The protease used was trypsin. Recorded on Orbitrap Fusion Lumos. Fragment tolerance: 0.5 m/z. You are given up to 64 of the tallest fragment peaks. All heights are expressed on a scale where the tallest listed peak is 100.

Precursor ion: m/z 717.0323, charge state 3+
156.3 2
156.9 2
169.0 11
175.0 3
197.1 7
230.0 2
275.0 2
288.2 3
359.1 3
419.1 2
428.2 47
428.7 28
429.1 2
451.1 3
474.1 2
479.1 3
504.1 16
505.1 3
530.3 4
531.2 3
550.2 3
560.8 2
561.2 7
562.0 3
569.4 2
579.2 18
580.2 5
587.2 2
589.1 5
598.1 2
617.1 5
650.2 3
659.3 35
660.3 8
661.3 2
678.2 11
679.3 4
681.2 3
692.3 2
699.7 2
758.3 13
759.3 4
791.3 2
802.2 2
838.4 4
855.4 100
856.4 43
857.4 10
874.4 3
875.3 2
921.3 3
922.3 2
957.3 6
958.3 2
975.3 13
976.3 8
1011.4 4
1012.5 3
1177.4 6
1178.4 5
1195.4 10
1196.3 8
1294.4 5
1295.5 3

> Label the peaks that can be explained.
855.4 [y7]; 428.2 [y7(2+)]; 856.4 [y7 M+1]; 659.3 [y5]; 579.2 [y10-NH3(2+) or y10-H2O(2+)]; 504.1 [b5]; 758.3 [y6]; 975.3 [b9]; 1195.4 [b11]; 1196.3 [b11 M+1]; 976.3 [b9 M+1]; 660.3 [y5 M+1]; 1177.4 [b11-H2O]; 1294.4 [b12]; 617.1 [b6]; 759.3 [y6 M+1]; 530.3 [y4]; 1011.4 [y9]; 838.4 [y7-NH3]; 874.4 [b8]; 1295.5 [b12 M+1]; 505.1 [b5 M+1]; 175.0 [y1]; 1012.5 [y9 M+1]; 288.2 [y2]; 275.0 [b2]; 875.3 [b8 M+1]; 598.1 [b11(2+)]

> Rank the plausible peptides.
[Gln->pyro-Glu]-QYGGDIKETYGVPVEEILR 0.99

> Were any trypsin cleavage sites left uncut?
Missed cleavages: 1; C-terminal to K7.

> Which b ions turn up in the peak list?
b2, b5, b6, b8, b9, b11 and b12.